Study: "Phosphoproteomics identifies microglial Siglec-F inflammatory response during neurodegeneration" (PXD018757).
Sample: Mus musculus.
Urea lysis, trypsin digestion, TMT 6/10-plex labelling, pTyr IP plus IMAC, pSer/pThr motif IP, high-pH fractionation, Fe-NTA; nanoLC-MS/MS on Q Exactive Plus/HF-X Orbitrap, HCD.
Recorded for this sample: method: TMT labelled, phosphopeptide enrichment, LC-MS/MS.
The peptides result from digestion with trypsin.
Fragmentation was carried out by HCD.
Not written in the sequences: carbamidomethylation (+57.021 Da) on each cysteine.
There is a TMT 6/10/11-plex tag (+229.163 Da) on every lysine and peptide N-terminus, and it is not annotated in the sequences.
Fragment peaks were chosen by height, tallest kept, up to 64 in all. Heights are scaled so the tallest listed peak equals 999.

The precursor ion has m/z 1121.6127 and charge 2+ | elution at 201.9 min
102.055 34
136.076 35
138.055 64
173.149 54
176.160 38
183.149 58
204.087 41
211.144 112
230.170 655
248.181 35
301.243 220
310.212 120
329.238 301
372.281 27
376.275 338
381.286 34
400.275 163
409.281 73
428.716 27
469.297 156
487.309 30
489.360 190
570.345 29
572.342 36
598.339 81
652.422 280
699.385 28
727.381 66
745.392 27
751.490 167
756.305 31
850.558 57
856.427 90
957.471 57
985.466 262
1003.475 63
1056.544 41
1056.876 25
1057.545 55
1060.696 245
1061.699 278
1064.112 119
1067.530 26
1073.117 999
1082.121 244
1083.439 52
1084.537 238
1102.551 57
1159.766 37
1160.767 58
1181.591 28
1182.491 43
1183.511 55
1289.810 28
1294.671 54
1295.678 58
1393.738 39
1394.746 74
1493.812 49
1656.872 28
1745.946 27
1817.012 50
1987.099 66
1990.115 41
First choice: VAS(ph)EEEEVPLVVYLK (confident)
PTMs: phosphorylation on S3 | Formula: C94[13C]8H167N18[15N]2O33P | Calculated monoisotopic mass: 2241.1951 Da | Matched intensity: 63% | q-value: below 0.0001 | Protein: Synaptopodin (Synpo, Q8CC35) | Observed mass: 2241.211 Da
Fragment matches: [(376.275, "y1"), (489.360, "y2"), (652.422, "y3"), (751.490, "y4"), (850.558, "y5"), (1060.696, "y7"), (1159.766, "y8"), (329.238, "b1"), (400.275, "b2"), (1083.439, "b7"), (469.297, "b3-H3PO4"), (598.339, "b4-H3PO4"), (727.381, "b5-H3PO4"), (856.427, "b6-H3PO4"), (985.466, "b7-H3PO4"), (1084.537, "b8-H3PO4"), (1181.591, "b9-H3PO4"), (1294.671, "b10-H3PO4"), (1393.738, "b11-H3PO4"), (301.243, "a1"), (372.281, "a2"), (183.149, "internal PL-CO"), (211.144, "internal PL"), (310.212, "internal VPL"), (409.281, "internal VPLV"), (572.342, "internal PLVVY"), (102.055, "immonium E"), (136.076, "immonium Y"), (230.170, "whole tag"), (1061.699, "y7 isotope"), (1295.678, "b10-H3PO4 isotope")]